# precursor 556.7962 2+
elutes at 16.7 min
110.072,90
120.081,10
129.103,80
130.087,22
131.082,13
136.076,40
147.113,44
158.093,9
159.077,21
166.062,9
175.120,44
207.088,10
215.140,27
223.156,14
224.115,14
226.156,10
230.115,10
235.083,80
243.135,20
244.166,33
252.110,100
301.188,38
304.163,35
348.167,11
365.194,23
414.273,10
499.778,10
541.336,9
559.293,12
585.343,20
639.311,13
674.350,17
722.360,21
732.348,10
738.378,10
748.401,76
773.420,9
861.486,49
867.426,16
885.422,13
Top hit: NHIYGNLGPK (secure)
Modified residues: none
Molecular formula: C50H77N15O14
Theoretical neutral mass: 1111.5774 Da
Explained intensity: 68%
Bond coverage: 8 of 9
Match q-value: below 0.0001
Matched peaks: imm H at 110.072 | y1-H2O at 129.103 | y1-NH3 at 130.087 | imm Y at 136.076 | y1 at 147.113 | a2 at 224.115 | y2-H2O at 226.156 | b2-NH3 at 235.083 | y2 at 244.166 | b2 at 252.110 | y3 at 301.188 | b3-NH3 at 348.167 | b3 at 365.194 | y4 at 414.273 | y9++ at 499.778 | y6 at 585.343 | y7 at 748.401 | y8 at 861.486

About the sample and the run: Peptides were generated by digestion with trypsin. Fragmentation: HCD.